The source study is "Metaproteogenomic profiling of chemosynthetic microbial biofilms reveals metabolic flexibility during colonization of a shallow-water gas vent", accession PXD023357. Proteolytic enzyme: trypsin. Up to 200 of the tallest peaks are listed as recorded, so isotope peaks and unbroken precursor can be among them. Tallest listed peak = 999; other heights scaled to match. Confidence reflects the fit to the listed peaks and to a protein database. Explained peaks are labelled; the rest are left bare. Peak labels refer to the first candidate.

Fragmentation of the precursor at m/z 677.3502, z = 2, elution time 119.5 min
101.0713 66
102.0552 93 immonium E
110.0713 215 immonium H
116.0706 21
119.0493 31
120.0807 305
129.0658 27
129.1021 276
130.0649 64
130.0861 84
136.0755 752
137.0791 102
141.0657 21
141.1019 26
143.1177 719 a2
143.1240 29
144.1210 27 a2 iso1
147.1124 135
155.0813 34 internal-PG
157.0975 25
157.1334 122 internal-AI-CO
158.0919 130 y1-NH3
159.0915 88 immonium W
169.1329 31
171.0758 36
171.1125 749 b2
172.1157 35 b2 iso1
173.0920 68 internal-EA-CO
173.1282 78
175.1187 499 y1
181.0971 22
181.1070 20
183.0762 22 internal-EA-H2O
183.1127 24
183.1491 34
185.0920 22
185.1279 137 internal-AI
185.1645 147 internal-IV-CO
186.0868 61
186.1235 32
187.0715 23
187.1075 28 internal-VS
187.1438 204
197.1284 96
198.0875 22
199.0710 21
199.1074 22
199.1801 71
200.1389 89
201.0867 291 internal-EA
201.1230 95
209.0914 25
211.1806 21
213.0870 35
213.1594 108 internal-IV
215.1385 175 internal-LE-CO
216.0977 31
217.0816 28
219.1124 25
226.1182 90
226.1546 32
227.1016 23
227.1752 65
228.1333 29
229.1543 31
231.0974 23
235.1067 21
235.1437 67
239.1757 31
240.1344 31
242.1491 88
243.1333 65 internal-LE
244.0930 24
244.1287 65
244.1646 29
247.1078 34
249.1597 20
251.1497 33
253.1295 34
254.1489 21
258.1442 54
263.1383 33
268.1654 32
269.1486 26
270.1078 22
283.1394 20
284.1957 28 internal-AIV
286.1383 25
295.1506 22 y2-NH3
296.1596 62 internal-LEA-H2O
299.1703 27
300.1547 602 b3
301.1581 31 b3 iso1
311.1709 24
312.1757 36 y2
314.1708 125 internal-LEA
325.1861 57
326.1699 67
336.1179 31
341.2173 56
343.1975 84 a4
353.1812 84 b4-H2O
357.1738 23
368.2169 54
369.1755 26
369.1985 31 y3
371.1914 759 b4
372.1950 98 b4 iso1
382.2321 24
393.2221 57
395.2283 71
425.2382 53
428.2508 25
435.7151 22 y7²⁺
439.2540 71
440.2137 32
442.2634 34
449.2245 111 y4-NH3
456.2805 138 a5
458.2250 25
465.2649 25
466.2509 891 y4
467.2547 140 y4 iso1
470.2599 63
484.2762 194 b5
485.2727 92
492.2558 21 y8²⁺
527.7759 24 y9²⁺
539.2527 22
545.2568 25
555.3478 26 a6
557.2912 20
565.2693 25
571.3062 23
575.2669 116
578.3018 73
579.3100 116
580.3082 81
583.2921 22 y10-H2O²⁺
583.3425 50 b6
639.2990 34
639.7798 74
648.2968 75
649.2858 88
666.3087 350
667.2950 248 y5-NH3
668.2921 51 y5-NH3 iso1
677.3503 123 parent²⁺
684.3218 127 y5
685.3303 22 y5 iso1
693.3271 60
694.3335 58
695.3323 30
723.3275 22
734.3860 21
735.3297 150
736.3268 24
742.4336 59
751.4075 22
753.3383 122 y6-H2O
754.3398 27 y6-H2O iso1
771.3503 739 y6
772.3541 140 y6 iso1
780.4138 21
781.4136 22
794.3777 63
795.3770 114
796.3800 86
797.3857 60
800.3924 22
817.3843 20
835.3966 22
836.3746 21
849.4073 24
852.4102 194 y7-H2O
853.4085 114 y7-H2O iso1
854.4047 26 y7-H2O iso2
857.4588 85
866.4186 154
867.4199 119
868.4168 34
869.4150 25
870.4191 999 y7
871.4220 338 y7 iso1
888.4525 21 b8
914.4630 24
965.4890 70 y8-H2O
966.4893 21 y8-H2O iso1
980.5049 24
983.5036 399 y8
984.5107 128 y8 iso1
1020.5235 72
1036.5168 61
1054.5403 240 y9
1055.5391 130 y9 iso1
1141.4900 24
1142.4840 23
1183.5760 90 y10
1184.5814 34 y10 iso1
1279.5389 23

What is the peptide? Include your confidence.
1. GLEAIVSW[+31.9898]PGHR (fairly high)

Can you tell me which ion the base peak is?
What appears at m/z 870.4191 is y7, namely the last 7 residues (VSWPGHR), charge 1+.

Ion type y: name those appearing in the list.
y1, y2, y3, y4, y5, y6, y7, y8, y9 and y10.

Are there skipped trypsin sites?
The peptide contains none.

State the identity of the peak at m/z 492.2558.
The ion y8²⁺ accounts for m/z 492.2558: the last 8 residues (IVSWPGHR), charge 2+.